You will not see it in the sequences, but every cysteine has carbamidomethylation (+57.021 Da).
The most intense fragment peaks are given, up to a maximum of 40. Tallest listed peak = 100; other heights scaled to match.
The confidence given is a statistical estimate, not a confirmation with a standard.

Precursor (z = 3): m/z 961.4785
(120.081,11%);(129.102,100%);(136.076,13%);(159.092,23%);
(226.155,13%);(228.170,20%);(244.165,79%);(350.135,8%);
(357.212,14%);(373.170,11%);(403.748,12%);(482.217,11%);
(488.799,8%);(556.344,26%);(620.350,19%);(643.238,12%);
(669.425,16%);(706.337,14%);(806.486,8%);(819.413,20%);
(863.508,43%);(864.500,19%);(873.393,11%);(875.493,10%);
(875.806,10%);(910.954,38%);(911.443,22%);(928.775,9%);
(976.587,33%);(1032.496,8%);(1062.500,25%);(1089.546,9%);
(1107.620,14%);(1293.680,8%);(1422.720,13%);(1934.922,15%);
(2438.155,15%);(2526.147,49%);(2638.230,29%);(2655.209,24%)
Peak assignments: 120.081 F immonium | 129.102 y1-H2O+ | 159.092 W immonium | 226.155 y2-H2O+ | 228.170 b2+ | 244.165 y2+ | 350.135 internal SFD | 357.212 b3+ | 403.748 y7++ | 488.799 y9++ | 556.344 y5+ | 669.425 y6+ | 706.337 b6+ | 806.486 y7+ | 819.413 b7+ | 863.508 y8+ | 910.954 y16++ | 976.587 y9+ | 1032.496 y18++ | 1062.500 b9+ | 1107.620 y10+ | 1293.680 y12+ | 1422.720 y13+ | 1934.922 y17+ | 2526.147 b22+ | 2638.230 y23-NH3+ | 2655.209 y23+
Potential peptides:
  VKESFDIENPDWEDAMLGHIAQLPK | 90%
Modified residues: none
Formula: C129H196N32O41S
Monoisotopic mass: 2881.3956 Da
Explained intensity: 80%
Order not fixed by the main ion series: V1-K2, S4-D6, P10-W12, D14-A15, A21-Q22, P24-K25

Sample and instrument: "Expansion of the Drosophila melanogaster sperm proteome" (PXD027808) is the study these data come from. The biological material was derived from Drosophila melanogaster. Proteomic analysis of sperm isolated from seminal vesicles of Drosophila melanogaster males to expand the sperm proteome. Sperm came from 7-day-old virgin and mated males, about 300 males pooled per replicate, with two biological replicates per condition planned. Sperm in LDS buffer with reducing agent, 1D SDS-PAGE, in-gel trypsin digestion; nano C18 EASY-spray column, 120 min acetonitrile gradient; Q Exactive, data-dependent Top 20 MS/MS. Recorded for this sample: strain: w1118; material: sperm from seminal vesicles; time: 7 days old; medium: cornmeal medium. The enzyme used for digestion was trypsin. MS used: Q Exactive.